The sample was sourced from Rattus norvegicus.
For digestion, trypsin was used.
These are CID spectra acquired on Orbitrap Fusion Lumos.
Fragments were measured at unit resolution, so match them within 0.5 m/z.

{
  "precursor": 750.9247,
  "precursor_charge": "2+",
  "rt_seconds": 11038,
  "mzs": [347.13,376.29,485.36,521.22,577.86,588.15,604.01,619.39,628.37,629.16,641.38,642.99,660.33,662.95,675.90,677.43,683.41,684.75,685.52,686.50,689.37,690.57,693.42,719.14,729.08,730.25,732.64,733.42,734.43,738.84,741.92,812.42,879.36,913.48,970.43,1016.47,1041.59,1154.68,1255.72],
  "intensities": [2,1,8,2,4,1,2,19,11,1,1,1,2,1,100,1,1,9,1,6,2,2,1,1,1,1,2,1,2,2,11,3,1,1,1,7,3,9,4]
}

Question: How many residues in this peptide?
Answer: Peptide length = 13 residues.

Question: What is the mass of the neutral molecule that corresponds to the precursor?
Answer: It is 1499.835 Da, since (m/z − 1.00728) × 2 gives that value.

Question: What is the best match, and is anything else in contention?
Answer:
1) [+229.1629]-VGVPTETGALTLN | 0.99

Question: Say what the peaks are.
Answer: prec-H2O++ 741.92 | b10+ 1154.68 | b3+ 485.36 | y10+ 1016.47 | b11+ 1255.72 | b9+ 1041.59 | b6+ 812.42 | y7+ 689.37 | b7+ 913.48

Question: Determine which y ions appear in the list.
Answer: y7 and y10.